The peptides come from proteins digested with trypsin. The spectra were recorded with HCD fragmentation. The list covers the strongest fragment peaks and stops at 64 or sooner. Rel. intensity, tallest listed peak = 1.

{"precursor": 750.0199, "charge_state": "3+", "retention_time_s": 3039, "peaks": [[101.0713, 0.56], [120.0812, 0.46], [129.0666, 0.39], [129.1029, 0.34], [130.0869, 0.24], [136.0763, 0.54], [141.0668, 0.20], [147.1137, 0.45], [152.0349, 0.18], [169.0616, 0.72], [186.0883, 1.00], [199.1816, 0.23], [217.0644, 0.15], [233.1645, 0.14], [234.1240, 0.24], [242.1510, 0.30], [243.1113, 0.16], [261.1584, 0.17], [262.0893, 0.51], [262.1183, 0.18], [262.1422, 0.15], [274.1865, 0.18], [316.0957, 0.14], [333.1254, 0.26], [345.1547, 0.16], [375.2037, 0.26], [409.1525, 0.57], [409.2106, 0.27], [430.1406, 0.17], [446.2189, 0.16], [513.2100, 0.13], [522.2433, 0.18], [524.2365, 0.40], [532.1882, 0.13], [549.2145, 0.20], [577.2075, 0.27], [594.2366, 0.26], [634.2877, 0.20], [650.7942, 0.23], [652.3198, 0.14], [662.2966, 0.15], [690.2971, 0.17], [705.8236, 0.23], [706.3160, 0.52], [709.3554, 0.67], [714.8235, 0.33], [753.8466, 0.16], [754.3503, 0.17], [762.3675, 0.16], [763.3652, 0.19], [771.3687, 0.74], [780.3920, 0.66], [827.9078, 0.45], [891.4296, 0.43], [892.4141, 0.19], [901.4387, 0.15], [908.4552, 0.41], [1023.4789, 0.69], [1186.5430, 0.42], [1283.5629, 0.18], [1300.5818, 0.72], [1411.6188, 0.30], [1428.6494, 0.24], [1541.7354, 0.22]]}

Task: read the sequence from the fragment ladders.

The precursor is at m/z 750.0199, its charge is 3+, and its neutral mass is 2247.038 Da.

y series read C-terminus first; origin at water plus a proton (19.018):
y1 147.1137: +128.0959 = K
y2 262.1422: +115.0285 = D
y3 409.2106: +147.0684 = F
y4 524.2365: +115.0259 = D
y6 709.3554: +185.1189 = maybe G + K; order not shown
y7 780.3920: +71.0366 = A
y8 908.4552: +128.0632 = Q
y9 1023.4789: +115.0237 = D
y10 1186.5430: +163.0641 = Y
y11 1300.5818: +114.0388 = N
y12 1428.6494: +128.0676 = Q
y13 1541.7354: +113.0860 = L/I
The whole peptide (MH+) lies 706.31 above the last y ion, matching residues left unassigned

b ladder, read from the N-terminal end, beginning with a proton (1.007):
b2 186.0883: +185.0810 = maybe A + N, or G + Q; order not shown
b3 333.1254: +147.0371 = M(+15.99)
b5 594.2366: +261.1112 = maybe F + N; order not shown

From b 594.2366, y 1541.7354 and the neutral mass: 113.08 = L/I

So far the sequence reads <gap 185.0810>M[Oxidation]<gap 261.1112>LLQNYDQA<gap 185.1189>DFDK, with masses in place of the unread parts. Each L may be isoleucine.

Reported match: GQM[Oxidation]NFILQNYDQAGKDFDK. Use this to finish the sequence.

The gap of 185.0810 is GQ, calculated 185.080.
The gap of 261.1112 is NF, calculated 261.111.
The gap of 185.1189 is GK, calculated 185.116.
Whole peptide: calculated 2247.027 Da, measured 2247.038.

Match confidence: 99%
What each peak is: 101.0713 is immonium Q, 120.0812 is immonium F, 129.0666 is int(AG), 129.1029 is y1-H2O, 130.0869 is y1-NH3, 136.0763 is immonium Y, 147.1137 is y1, 169.0616 is b2-NH3, 186.0883 is b2, 233.1645 is int(FI-CO), 234.1240 is int(NF-CO), 242.1510 is int(LQ), 243.1113 is int(QN), 261.1584 is int(FI), 262.0893 is int(M[Oxidation]N), 262.1183 is int(NF), 262.1422 is y2, 316.0957 is b3-NH3, 333.1254 is b3, 375.2037 is int(NFI), 409.1525 is int(M[Oxidation]NF), 409.2106 is y3, 430.1406 is b4-NH3, 446.2189 is y8-NH3^2+, 522.2433 is int(M[Oxidation]NFI), 524.2365 is y4, 577.2075 is b5-NH3, 594.2366 is b5, 650.7942 is y11^2+, 690.2971 is b6-NH3, 705.8236 is y12-H2O^2+, 706.3160 is y12-NH3^2+, 709.3554 is y6, 714.8235 is y12^2+, 763.3652 is y7-NH3, 771.3687 is y13^2+, 780.3920 is y7, 827.9078 is y14^2+, 891.4296 is y8-NH3, 901.4387 is y15^2+, 908.4552 is y8, 1023.4789 is y9, 1186.5430 is y10, 1283.5629 is y11-NH3, 1300.5818 is y11, 1411.6188 is y12-NH3, 1428.6494 is y12, 1541.7354 is y13